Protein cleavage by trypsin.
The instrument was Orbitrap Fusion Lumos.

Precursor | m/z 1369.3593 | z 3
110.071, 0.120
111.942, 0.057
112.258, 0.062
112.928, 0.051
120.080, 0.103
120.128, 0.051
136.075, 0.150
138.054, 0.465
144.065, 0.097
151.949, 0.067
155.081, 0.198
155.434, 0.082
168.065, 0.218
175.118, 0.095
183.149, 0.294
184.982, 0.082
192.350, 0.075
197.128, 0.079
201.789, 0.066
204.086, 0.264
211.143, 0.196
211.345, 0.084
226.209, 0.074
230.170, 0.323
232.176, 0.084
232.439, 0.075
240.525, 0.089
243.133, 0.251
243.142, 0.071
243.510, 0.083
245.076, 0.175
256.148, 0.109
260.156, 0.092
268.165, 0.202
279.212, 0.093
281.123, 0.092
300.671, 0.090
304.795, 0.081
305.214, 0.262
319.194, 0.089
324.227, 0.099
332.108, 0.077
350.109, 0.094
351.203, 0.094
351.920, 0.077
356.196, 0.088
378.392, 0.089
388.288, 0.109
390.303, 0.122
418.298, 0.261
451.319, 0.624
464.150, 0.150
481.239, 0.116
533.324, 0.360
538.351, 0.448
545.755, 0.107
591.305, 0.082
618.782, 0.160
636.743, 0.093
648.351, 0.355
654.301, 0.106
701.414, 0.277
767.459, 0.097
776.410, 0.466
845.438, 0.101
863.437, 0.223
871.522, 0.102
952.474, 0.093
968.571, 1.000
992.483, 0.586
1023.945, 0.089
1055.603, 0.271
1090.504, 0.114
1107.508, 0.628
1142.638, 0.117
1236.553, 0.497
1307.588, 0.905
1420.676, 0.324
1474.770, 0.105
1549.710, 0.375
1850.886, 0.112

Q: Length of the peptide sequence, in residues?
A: Its length is 33 residues.

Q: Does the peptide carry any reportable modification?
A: Yep: a TMTpro tag on the N-terminus and a TMTpro tag on K33.

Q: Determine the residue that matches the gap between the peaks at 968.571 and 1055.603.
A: The separation is 87.032, consistent with serine (S) at residue mass 87.032.

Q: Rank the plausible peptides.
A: (+304.21)-LDDQSEDEALELEGPLIMPGSGSIYSSPGLYSK(+304.21)
ID confidence: very strong

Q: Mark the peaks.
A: 451.319 = y1, 538.351 = y2, 701.414 = y3, 871.522 = y5, 968.571 = y6, 1055.603 = y7, 1142.638 = y8, 418.298 = b1, 533.324 = b2, 648.351 = b3, 776.410 = b4, 863.437 = b5, 992.483 = b6, 1107.508 = b7, 1236.553 = b8, 1307.588 = b9, 1420.676 = b10, 1549.710 = b11, 845.438 = b5-H2O, 390.303 = a1, 155.081 = GP internal, 183.149 = PL-CO internal, 211.143 = PL internal, 243.133 = LE internal, 245.076 = ED internal, 268.165 = GPL internal, 324.227 = PLI internal, 332.108 = SED internal, 136.075 = Y immonium, 305.214 = tag ion

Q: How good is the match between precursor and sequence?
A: Theoretical m/z = 1369.3601, thus error = -0.6 ppm.